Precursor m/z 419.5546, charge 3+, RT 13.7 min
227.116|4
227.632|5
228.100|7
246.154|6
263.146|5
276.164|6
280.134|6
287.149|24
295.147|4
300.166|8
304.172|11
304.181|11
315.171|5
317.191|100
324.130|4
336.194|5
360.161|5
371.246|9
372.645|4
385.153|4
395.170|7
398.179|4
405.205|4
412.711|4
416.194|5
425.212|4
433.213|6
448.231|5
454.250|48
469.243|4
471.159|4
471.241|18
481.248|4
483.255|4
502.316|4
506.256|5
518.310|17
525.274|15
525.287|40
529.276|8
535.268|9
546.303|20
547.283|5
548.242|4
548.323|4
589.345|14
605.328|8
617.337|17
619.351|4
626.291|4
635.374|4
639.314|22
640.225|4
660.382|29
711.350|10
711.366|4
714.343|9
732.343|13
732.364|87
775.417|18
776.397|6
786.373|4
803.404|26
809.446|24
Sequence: FRELADAHAAR
Probability: 99%
Modified residues: none | Elemental formula: C54H85N19O16 | Intensity explained: 60% | Bond coverage: 8 of 10 | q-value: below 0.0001 | Observed mass: 1255.642 Da | Order not shown by the fragments: F1-R2, A10-R11
Fragment matches:
- y3, 317.191
- b6, 732.364
- y4, 454.250
- y5, 525.287
- b7, 803.404
- b2-17, 287.149
- b4, 546.303
- b5, 617.337
- a4, 518.310
- a5, 589.345
- b2, 304.181
- y7, 711.350
- b6-18, 714.343
- b4-17, 529.276
- y3-17, 300.166
- y2, 246.154
- b3, 433.213
- b3-17, 416.194
- b9^2, 506.256
- y4^2, 227.632
- y5^2, 263.146
- internal DAH, 324.130
- b7-17, 786.373

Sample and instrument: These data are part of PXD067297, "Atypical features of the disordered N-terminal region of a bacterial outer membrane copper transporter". The sample was obtained from Caulobacter vibrioides NA1000. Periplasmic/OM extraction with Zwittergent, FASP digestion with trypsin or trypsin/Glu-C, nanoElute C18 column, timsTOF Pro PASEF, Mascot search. Experimental condition: strain: NA1000; medium: PYE. Proteolysis was carried out with trypsin. For these measurements the instrument was timsTOF Pro.